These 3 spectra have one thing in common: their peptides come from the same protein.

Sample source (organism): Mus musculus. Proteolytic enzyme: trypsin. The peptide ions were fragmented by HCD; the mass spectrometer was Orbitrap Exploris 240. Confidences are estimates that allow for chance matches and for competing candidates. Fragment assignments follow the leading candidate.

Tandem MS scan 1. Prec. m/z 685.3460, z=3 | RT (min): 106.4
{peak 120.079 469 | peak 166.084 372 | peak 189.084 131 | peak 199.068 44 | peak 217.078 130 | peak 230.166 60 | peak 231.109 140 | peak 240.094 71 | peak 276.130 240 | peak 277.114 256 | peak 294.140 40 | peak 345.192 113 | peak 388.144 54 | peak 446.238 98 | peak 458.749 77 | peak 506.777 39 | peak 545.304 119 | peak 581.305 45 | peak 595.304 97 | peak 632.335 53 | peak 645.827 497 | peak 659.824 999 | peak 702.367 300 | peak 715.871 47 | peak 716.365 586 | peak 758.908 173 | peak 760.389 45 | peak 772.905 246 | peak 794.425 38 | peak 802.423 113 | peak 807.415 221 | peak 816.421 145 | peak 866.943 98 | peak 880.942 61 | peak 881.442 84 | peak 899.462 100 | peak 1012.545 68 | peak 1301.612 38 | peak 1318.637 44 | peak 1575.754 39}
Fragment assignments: 166.08 y1 | 294.14 y2 | 345.19 b1 | 446.24 b2 | 545.30 b3 | 632.34 b4 | 760.39 b5 | 458.75 b6 2+ | 595.30 b8 2+ | 1318.64 b9 | 659.82 b9 2+ | 716.37 b10 2+ | 772.91 b11 2+ | 816.42 b12 2+ | 880.94 b13 2+ | 276.13 y2-H2O | 277.11 y2-NH3 | 899.46 b6-NH3 | 1012.55 b7-NH3 | 506.78 b7-NH3 2+ | 1301.61 b9-NH3 | 807.42 b12-H2O 2+ | 189.08 int SE-CO | 199.07 int SE-H2O | 217.08 int SE | 120.08 imm F | 230.17 cleaved tag | 881.44 b13 2+ isotope
Potential peptides:
- (+229.16)-DTVSQRLC(+57.02)ELLSEQF (very strong)

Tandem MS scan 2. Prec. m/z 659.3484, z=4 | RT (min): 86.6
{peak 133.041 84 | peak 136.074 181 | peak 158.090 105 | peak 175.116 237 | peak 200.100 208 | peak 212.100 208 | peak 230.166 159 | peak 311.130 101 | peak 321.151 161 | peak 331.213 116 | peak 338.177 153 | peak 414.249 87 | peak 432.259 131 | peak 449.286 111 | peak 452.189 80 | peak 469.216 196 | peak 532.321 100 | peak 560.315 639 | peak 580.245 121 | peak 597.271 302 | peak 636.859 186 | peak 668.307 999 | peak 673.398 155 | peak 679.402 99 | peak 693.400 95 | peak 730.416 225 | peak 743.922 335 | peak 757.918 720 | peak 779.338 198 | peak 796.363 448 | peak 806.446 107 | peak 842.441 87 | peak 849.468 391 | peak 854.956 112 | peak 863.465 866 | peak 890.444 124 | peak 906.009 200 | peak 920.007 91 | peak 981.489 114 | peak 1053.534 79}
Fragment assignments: 175.12 y1 | 338.18 y2 | 469.22 y3 | 597.27 y4 | 668.31 y5 | 796.36 y6 | 981.49 y16 2+ | 331.21 b1 | 432.26 b2 | 560.32 b3 | 673.40 b4 | 730.42 b5 | 890.44 b6 | 636.86 b9 2+ | 693.40 b10 2+ | 757.92 b11 2+ | 806.45 b12 2+ | 863.47 b13 2+ | 920.01 b14 2+ | 158.09 y1-NH3 | 321.15 y2-NH3 | 452.19 y3-NH3 | 580.25 y4-NH3 | 779.34 y6-NH3 | 414.25 b2-H2O | 854.96 b13-NH3 2+ | 532.32 a3 | 200.10 int QA | 212.10 int PN | 133.04 imm C(cam) | 136.07 imm Y | 230.17 cleaved tag
Potential peptides:
- (+229.16)-TTQIGC(+57.02)LLRLEPNLQAQMYR (very strong)

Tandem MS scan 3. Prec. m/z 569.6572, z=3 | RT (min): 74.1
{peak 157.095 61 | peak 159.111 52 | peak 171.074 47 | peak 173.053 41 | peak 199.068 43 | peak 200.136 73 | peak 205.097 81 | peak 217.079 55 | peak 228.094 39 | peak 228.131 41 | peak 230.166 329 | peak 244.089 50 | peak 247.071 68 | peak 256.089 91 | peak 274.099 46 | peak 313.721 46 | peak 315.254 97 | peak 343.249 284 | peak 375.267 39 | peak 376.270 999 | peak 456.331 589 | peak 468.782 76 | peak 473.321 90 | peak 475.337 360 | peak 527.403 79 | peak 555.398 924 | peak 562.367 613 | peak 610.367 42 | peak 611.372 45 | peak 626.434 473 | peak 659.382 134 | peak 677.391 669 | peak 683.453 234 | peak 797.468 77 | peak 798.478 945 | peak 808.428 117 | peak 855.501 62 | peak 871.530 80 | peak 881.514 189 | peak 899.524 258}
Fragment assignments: 376.27 y1 | 475.34 y2 | 562.37 y3 | 677.39 y4 | 808.43 y5 | 343.25 b1 | 456.33 b2 | 555.40 b3 | 626.43 b4 | 683.45 b5 | 798.48 b6 | 899.52 b7 | 659.38 y4-H2O | 881.51 b7-H2O | 315.25 a1 | 527.40 a3 | 871.53 a7 | 173.05 int GD | 199.07 int DT-H2O | 217.08 int DT | 228.13 int VAG | 244.09 int AGD | 247.07 int MD | 256.09 int GDT-H2O | 274.10 int GDT | 230.17 cleaved tag
Potential peptides:
- (+229.16)-ILVAGDTMDSVK(+229.16) (very strong)

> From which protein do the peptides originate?
AP-2 complex subunit alpha-2 (Ap2a2, P17427).

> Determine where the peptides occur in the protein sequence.
ILVAGDTMDSVK (154-165), TTQIGCLLRLEPNLQAQMYR (897-916), DTVSQRLCELLSEQF (924-938).

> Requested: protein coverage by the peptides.
Coverage = 47/938 residues = 5%.